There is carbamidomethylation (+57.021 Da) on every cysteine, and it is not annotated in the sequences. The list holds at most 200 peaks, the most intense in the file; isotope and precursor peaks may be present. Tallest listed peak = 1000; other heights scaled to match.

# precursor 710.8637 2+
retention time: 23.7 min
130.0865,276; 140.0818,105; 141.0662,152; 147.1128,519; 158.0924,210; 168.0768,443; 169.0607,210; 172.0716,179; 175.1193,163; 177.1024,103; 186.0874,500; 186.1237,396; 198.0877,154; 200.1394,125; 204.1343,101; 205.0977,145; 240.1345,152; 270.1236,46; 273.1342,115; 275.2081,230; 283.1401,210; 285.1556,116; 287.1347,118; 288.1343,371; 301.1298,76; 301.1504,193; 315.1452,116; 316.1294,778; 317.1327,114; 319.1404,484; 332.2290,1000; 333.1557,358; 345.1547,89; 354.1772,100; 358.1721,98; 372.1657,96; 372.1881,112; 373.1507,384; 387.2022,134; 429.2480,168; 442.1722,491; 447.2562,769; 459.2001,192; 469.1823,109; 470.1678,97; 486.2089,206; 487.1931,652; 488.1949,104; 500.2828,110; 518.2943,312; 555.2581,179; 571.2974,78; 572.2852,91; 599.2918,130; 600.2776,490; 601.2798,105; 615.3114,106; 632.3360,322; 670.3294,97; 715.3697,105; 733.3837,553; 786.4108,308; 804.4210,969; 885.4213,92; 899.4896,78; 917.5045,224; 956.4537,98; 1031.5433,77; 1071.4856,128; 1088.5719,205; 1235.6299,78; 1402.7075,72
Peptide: QGFGNIATNADGKK
Conf.: 99%
Mods: none; Molecular formula: C60H97N19O21; Precursor mass error: +1.6 ppm; Backbone bonds with an ion: 12 of 13; Species: Equus caballus
Annotated peaks: y1 (147.1128), y2 (275.2081), y3 (332.2290), y4 (447.2562), y5 (518.2943), y6 (632.3360), y7 (733.3837), y8 (804.4210), y9 (917.5045), y10 (1031.5433), y11 (1088.5719), y12 (1235.6299), b2 (186.0874), b3 (333.1557), y1-NH3 (130.0865), y4-H2O (429.2480), y5-H2O (500.2828), y6-NH3 (615.3114), y7-H2O (715.3697), y8-H2O (786.4108), y9-H2O (899.4896), b2-H2O (168.0768), b2-NH3 (169.0607), b3-H2O (315.1452), b3-NH3 (316.1294), b4-H2O (372.1657), b4-NH3 (373.1507), b5-H2O (486.2089), b5-NH3 (487.1931), b6-H2O (599.2918), b6-NH3 (600.2776), b7-H2O (670.3294), b9-H2O (885.4213), b10-H2O (956.4537), b11-H2O (1071.4856), a2 (158.0924), GN internal (172.0716), GF-CO internal (177.1024), GK internal (186.1237), GF internal (205.0977), GNI internal (285.1556), ATN internal (287.1347), DGK internal (301.1504), FGN internal (319.1404), ATNA internal (358.1721), ADGK internal (372.1881), b3-NH3 isotope (317.1327), b5-NH3 isotope (488.1949), b6-NH3 isotope (601.2798)

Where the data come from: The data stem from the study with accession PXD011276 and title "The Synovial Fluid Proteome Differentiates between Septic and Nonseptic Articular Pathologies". The sample was sourced from Equus caballus. Sample conditions: material: synovial fluid; health: osteochondrosis; extract: ProteoMiner low-abundance protein enrichment, on-bead tryptic digest. Proteolysis: trypsin. Run on Q Exactive.